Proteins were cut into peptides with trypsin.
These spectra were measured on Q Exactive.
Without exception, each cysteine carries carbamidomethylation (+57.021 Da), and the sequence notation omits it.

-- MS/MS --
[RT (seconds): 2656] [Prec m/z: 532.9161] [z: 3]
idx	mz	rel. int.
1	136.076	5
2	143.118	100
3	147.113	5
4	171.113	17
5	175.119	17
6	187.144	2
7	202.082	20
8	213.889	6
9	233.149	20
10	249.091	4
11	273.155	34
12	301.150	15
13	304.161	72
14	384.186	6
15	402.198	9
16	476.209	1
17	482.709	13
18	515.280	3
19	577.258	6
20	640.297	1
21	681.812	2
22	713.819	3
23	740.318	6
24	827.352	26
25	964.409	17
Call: GIM(ox)TTIHSYTGDQ(deam)R - 99%
Intensity explained: 71%
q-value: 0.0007
Observed mass: 1595.726 Da
Annotated peaks: {"136.076": "Imm-Y", "143.118": "a2", "171.113": "b2", "175.119": "y1", "249.091": "int. M(ox)T", "304.161": "y2", "476.209": "y4", "482.709": "y8(2+)", "577.258": "y5", "640.297": "y11(2+)", "681.812": "y12-CH4SO(2+)", "713.819": "y12(2+)", "740.318": "y6", "827.352": "y7", "964.409": "y8"}